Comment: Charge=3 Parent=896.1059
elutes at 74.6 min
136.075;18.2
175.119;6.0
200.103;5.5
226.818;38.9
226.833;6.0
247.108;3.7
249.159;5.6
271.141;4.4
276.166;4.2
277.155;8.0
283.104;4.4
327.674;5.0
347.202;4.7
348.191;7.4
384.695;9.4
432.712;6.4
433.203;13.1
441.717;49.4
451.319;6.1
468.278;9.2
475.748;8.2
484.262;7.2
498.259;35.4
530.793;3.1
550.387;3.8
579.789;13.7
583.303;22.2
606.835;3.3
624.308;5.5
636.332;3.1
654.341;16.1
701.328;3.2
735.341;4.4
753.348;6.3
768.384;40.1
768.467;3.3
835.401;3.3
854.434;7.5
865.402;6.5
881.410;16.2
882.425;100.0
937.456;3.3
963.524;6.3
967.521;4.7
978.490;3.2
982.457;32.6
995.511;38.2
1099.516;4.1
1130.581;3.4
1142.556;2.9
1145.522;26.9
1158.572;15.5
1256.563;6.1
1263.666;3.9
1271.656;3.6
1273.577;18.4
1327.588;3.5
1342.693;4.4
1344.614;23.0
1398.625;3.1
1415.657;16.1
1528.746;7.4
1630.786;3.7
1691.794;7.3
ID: (+304.21)-YDANNIYLAAQYTQT(+27.99)YNATR
Chance of being right: 0.90
Theoretical neutral mass: 2685.2995 Da
Error: -1.4 ppm
Share of listed intensity explained: 67%
Cleavages seen: 18 of 19
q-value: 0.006
Neutral mass: 2685.296 Da
Fragment ions:
* 882.43 = b5
* 768.38 = b4
* 995.51 = b6
* 982.46 = y8
* 1145.52 = y9
* 1344.61 = y11
* 583.30 = b2
* 1273.58 = y10
* 136.08 = Imm-Y
* 881.41 = y7
* 1415.66 = y12
* 654.34 = b3
* 1158.57 = b7
* 468.28 = b1
* 277.16 = internal IY
* 854.43 = a5
* 348.19 = internal YLA
* 1528.75 = y13
* 1691.79 = y14
* 865.40 = b5-NH3
* 753.35 = y6
* 175.12 = y1
* 249.16 = internal IY-CO
* 624.31 = y5
* 200.10 = internal AQ
* 967.52 = a6
* 347.20 = y3
* 735.34 = y6-H2O
* 271.14 = internal AAQ
* 1342.69 = b9
* 276.17 = y2
* 1271.66 = b8
* 1327.59 = y11-NH3
* 1130.58 = a7
* 978.49 = b6-NH3
* 1398.63 = y12-NH3
* 636.33 = b3-H2O

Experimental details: Proteolytic enzyme: trypsin. Measured on Orbitrap Fusion Lumos.